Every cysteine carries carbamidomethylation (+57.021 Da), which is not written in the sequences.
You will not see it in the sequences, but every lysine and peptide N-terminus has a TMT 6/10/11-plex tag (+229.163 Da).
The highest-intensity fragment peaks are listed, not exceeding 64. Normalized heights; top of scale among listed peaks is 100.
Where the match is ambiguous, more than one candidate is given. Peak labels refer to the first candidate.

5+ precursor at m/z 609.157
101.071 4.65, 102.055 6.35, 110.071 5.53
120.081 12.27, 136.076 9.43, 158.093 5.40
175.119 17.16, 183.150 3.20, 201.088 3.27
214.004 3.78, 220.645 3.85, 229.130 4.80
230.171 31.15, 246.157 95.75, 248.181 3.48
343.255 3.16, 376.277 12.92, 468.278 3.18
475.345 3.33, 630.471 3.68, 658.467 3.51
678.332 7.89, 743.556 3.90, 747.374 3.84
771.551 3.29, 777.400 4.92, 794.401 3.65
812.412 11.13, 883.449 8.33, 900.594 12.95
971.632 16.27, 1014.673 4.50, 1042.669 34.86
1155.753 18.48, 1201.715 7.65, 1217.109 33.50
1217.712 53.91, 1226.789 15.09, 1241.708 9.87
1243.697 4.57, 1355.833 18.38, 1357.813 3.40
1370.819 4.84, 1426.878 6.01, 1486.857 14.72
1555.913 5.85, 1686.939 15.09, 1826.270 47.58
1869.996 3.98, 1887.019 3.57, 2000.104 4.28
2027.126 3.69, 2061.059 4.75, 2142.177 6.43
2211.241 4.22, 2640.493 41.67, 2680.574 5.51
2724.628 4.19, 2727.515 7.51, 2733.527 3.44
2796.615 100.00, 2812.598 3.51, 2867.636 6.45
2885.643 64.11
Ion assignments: [(175.119, "y1+"), (246.157, "y2+"), (2142.177, "y17+"), (771.551, "b3+"), (900.594, "b4+"), (971.632, "b5+"), (2796.615, "b19+"), (2867.636, "b20+"), (158.093, "y1-NH3+"), (229.130, "y2-NH3+"), (743.556, "a3+"), (101.071, "imm(Q)"), (102.055, "imm(E)"), (120.081, "imm(F)"), (136.076, "imm(Y)"), (230.171, "tag ion")]
Putative peptide: ALKEANGYVLFGKPM[+15.9949]VVQFAR
Certainty: strong, 90%
Modified residues: oxidation on M15; Chemical formula: C133[13C]12H232N31[15N]3O34S; Intensity explained: 38%; Backbone bonds with an ion: 5 of 20; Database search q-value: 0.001; Order not shown by the fragments: A1-K3, N6-F19

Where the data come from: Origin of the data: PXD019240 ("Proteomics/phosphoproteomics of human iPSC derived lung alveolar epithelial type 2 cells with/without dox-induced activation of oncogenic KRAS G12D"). The sample was sourced from Homo sapiens. Recorded for this sample: strain: iPSC line with NKX2-1 GFP and SFTPC tdTomato reporters; material: iPSC-derived alveolar epithelial type 2 cells; genotype: doxycycline-inducible KRAS G12D in AAVS1; extract: whole proteome; tmt mix: doxycycline vs vehicle. The peptides result from digestion with trypsin. Mass spectrometer: Q Exactive HF-X. Fragments with a clear isotope pattern were recalculated as singly charged ions.